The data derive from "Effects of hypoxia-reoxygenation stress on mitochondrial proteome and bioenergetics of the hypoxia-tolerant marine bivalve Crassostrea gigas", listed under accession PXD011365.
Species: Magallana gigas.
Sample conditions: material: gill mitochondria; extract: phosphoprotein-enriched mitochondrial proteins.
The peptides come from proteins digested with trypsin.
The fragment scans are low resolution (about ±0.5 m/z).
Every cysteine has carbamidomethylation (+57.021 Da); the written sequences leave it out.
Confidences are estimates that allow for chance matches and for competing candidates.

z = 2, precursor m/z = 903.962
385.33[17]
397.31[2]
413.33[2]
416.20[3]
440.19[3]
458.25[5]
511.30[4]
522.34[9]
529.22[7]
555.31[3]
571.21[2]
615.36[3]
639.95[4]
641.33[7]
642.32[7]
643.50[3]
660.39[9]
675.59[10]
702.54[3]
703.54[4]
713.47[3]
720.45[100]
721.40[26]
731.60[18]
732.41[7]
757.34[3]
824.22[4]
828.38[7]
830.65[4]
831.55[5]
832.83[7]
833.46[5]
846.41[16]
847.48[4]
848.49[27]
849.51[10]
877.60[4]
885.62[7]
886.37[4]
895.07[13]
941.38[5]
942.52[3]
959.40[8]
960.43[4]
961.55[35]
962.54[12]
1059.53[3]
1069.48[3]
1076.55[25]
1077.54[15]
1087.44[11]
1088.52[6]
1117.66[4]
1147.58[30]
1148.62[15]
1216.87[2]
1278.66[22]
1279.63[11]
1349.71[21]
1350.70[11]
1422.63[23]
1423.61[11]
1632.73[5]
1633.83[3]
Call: AASDIAMADLQPTHPIR (confidence 99%)
Molecular formula: C77H127N23O25S
Monoisotopic mass: 1805.9094 Da
Intensity explained: 85%
Residues whose order the peaks leave open: A1-I5, P12-T13, P15-I16
Peaks accounted for: 720.45 y(6) | 961.55 y(8) | 1147.58 y(10) | 848.49 y(7) | 721.40 y(6) iso1 | 1076.55 y(9) | 1422.63 b(14) | 1278.66 y(11) | 1349.71 y(12) | 385.33 y(3) | 846.41 b(9) | 1148.62 y(10) iso1 | 1077.54 y(9) iso1 | 895.07 prec-H2O(2+) | 962.54 y(8) iso1 | 1279.63 y(11) iso1 | 1350.70 y(12) iso1 | 1423.61 b(14) iso1 | 1087.44 b(11) | 849.51 y(7) iso1 | 675.59 y(12)(2+) | 660.39 b(7) | 522.34 y(4) | 959.40 b(10) | 642.32 b(7)-H2O | 529.22 b(6) | 828.38 b(9)-H2O | 1088.52 b(11) iso1 | 1632.73 b(16) | 458.25 b(5) | 941.38 b(10)-H2O | 831.55 y(7)-NH3 | 639.95 y(11)(2+) | 960.43 b(10) iso1 | 847.48 b(9) iso1 | 511.30 b(6)-H2O | 1069.48 b(11)-H2O | 1633.83 b(16) iso1 | 440.19 b(5)-H2O | 713.47 b(8)-H2O | 942.52 b(10)-H2O iso1 | 643.50 b(7)-H2O iso1